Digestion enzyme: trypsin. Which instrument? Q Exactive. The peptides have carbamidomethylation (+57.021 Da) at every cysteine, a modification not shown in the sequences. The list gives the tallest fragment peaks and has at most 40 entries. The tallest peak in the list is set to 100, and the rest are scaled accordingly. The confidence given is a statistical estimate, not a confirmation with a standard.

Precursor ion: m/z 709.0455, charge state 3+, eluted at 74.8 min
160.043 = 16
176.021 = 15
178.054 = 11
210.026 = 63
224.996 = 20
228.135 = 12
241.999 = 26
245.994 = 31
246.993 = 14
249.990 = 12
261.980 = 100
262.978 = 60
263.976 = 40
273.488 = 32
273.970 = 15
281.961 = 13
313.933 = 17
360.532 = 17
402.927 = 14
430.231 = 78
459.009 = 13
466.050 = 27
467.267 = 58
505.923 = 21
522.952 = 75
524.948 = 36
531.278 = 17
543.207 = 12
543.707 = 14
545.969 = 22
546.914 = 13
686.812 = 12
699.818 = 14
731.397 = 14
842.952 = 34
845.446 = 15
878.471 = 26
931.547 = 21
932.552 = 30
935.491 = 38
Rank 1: AAINAGGLKEVQQNSLTPGEK, 90%
Modified residues: none
Molecular formula: C90H153N27O32
Monoisotopic mass: 2124.1175 Da
Matched intensity: 20%
Backbone bonds with an ion: 7 of 20
Stretches of unproven order: A1-I3, G6-Q13, S15-L16, P18-K21
Peak labels: 430.231 y4, 935.491 y18^2+, 842.952 y16^2+, 878.471 y17^2+, 531.278 y5, 845.446 y8, 731.397 y7